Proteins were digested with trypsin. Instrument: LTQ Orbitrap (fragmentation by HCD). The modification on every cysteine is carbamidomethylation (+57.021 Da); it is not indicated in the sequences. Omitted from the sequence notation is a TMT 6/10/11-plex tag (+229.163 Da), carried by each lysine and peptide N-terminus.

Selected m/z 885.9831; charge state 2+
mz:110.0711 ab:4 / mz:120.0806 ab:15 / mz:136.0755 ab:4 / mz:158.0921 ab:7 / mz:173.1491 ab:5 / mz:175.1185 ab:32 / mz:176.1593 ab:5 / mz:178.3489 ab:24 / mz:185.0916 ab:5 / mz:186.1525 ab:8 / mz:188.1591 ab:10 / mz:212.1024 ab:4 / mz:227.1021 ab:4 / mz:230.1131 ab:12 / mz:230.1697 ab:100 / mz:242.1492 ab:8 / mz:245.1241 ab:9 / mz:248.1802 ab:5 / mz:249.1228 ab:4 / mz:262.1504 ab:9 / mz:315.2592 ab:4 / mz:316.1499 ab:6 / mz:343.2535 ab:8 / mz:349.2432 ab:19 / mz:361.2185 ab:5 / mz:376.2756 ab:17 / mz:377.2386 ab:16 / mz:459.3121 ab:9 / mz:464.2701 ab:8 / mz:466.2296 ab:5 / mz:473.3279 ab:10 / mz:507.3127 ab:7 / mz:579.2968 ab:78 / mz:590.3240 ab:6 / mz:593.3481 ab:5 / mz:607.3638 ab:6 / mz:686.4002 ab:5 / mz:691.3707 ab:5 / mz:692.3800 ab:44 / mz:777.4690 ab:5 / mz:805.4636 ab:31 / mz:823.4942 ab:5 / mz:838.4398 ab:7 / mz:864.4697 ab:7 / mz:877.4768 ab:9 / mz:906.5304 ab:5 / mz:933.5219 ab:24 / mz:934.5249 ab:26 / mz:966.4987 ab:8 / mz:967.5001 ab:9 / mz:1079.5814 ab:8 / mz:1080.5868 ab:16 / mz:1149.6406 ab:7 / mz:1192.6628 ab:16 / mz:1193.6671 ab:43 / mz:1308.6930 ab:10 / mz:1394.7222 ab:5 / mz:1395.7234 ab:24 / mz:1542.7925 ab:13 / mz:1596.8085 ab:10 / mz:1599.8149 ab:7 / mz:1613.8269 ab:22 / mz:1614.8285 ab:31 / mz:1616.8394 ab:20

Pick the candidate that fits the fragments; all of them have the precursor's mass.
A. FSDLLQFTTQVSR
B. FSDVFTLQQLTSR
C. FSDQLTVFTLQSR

A
The matched b and y ions number 17 for A, 7 for B and 7 for C.

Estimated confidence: confident
Fragment matches: 230.1697 (whole tag), 579.2968 (b3), 692.3800 (b4), 175.1185 (y1), 805.4636 (b5), 934.5249 (b6 isotope), 933.5219 (b6), 349.2432 (a1), 1192.6628 (y10), 1080.5868 (b7), 377.2386 (b1), 120.0806 (imm(F)), 230.1131 (internal TQ), 967.5001 (y8 isotope), 262.1504 (y2), 245.1241 (y2-NH3), 464.2701 (b2), 966.4987 (y8), 242.1492 (internal LQ), 1079.5814 (y9), 158.0921 (y1-NH3), 838.4398 (y7), 316.1499 (internal SDL), 590.3240 (y5), 1394.7222 (y12), 777.4690 (a5), 691.3707 (y6), 361.2185 (y3), 249.1228 (internal FT), 212.1024 (internal TQ-H2O)